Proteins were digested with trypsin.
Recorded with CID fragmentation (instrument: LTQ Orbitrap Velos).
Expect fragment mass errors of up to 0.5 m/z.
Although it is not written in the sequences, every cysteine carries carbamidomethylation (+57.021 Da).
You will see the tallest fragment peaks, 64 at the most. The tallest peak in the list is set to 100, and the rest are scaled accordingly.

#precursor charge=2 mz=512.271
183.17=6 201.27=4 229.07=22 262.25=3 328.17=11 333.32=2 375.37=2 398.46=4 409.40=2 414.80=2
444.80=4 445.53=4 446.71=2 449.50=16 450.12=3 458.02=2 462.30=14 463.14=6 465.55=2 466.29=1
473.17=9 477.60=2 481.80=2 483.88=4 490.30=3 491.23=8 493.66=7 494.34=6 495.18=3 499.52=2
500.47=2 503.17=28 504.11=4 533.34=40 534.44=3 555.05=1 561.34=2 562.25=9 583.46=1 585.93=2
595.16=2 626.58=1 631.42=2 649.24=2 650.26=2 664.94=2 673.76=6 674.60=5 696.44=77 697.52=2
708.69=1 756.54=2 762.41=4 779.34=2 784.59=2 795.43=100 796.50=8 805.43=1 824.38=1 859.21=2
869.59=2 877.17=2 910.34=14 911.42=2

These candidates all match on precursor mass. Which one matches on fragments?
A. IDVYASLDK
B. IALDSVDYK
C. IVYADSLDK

A, namely IDVYASLDK.

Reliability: confident, 99%
Fragment annotation: y2+ +DK = 262.25; y4+ +SL = 462.30; y5+ +A = 533.34; y6+ +Y = 696.44; y7+ +V = 795.43; y7++ = 398.46; y8+ +D = 910.34; b2+ +ID = 229.07; b3+ +V = 328.17; b4+ +Y = 491.23; b5+ +A = 562.25; b7+ +SL = 762.41; b4-H2O+ = 473.17; parent-H2O++ = 503.17; y5+ isotope = 534.44; y6+ isotope = 697.52; y7+ isotope = 796.50; y8+ isotope = 911.42